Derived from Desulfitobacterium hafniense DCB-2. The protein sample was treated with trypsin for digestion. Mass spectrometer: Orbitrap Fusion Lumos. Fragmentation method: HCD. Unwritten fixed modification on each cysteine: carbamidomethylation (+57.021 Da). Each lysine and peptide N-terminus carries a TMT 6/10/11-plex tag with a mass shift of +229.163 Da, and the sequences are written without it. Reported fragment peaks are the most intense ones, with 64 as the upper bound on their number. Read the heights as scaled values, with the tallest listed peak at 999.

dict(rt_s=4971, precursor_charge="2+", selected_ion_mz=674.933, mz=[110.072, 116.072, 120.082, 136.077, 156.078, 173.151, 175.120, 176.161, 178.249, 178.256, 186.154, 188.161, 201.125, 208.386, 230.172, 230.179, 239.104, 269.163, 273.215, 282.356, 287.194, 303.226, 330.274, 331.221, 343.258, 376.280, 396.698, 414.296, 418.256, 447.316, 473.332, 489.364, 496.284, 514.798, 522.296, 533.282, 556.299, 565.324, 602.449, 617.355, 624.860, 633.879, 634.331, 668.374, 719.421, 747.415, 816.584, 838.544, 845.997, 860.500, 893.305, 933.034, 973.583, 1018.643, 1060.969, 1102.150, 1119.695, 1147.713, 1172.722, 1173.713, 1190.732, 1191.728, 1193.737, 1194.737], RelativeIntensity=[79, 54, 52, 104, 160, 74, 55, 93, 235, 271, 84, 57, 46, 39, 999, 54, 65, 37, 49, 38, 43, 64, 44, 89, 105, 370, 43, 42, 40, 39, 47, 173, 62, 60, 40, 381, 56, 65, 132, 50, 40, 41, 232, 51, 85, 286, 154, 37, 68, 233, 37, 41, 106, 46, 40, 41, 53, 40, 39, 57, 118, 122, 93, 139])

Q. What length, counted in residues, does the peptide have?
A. The peptide has 8 residues.

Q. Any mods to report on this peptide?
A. No modification to report.

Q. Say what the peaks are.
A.
intact tag	230.172
a1	303.226
b1	331.221
y1	376.280
b2	418.256
y2	489.364
b3	533.282
y3	602.449
b4	634.331
a5	719.421
b5	747.415
y5	816.584
b6	860.500
b7	973.583
y7	1018.643

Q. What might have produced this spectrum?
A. TSDTIILK - 0.99

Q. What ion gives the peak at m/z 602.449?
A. At m/z 602.449 the ion is y3, which denotes the last 3 residues (ILK), charge 1+.

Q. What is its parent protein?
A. Uncharacterized protein (Dhaf_0597, B8FV17), residues 67 to 74.

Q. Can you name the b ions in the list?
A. b1, b2, b3, b4, b5, b6 and b7.

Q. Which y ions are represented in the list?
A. y1, y2, y3, y5 and y7.